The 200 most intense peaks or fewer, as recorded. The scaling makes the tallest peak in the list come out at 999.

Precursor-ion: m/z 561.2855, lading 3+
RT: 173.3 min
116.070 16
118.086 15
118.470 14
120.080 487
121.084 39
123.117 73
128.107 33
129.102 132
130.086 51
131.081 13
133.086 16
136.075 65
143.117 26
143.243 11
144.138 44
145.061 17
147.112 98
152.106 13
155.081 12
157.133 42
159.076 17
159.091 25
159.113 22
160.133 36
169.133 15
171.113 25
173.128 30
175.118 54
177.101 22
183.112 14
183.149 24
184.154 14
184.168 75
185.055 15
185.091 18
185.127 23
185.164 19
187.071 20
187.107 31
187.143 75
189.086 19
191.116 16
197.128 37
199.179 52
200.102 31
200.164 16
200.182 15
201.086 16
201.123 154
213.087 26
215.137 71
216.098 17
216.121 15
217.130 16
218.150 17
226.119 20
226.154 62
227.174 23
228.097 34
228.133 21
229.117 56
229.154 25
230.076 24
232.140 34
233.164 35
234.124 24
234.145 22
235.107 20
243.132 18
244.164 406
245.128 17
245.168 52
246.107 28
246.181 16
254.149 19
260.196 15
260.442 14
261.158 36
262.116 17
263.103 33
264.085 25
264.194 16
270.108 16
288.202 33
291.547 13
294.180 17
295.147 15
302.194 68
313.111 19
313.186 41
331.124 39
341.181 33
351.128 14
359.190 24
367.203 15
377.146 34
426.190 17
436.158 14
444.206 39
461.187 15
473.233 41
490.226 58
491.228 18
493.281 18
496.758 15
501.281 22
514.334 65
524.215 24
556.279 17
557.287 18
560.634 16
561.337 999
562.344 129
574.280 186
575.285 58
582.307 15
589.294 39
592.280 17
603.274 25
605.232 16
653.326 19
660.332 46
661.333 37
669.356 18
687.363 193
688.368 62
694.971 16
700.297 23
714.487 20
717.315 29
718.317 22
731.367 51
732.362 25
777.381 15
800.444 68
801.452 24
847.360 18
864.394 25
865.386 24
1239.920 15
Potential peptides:
* SGTIFDNFLITNDPK (confidence 0.99)
Modified residues: none
Chemical formula: C76H116N18O25
Mass error: -0.7 ppm
Neutral mass: 1680.835 Da
Residues whose order the peaks leave open: S1-G2, F5-F8, N12-D13
Ion assignments: 120.080 (F immonium), 121.084 (F immonium M+1), 129.102 (y(1)-H2O), 130.086 (y(1)-NH3), 131.081 (int. GT-CO), 145.061 (b(2)), 147.112 (y(1)), 159.076 (int. GT), 185.091 (int. DP-CO), 187.143 (int. TI-CO), 197.128 (int. TI-H2O), 199.179 (int. LI-CO), 200.182 (int. LI-CO M+1), 213.087 (int. DP), 215.137 (int. TI), 216.098 (int. TN), 226.154 (y(2)-H2O), 227.174 (int. LI), 228.097 (b(3)-H2O), 230.076 (int. DN), 233.164 (int. IF-CO), 234.124 (int. NF-CO), 235.107 (int. FD-CO), 244.164 (y(2)), 245.168 (y(2) M+1), 246.107 (b(3)), 261.158 (int. IF), 262.116 (int. NF), 263.103 (int. FD), 313.111 (int. TND-H2O), 331.124 (int. TND), 341.181 (b(4)-H2O), 359.190 (b(4)), 377.146 (int. FDN), 444.206 (int. ITND), 473.233 (y(4)), 490.226 (int. IFDN), 491.228 (int. IFDN M+1), 524.215 (int. FDNF), 574.280 (y(5)), 575.285 (y(5) M+1), 603.274 (b(6)-H2O), 653.326 (y(11)-H2O²⁺), 669.356 (y(6)-H2O), 687.363 (y(6)), 688.368 (y(6) M+1), 717.315 (b(7)-H2O), 718.317 (b(7)-H2O M+1), 800.444 (y(7)), 801.452 (y(7) M+1)

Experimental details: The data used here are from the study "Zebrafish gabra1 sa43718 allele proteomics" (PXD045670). The biological source of the sample is Danio rerio. Sample details: material: whole brain homogenate. Proteins were proteolysed with trypsin. The peptides were measured on Q Exactive.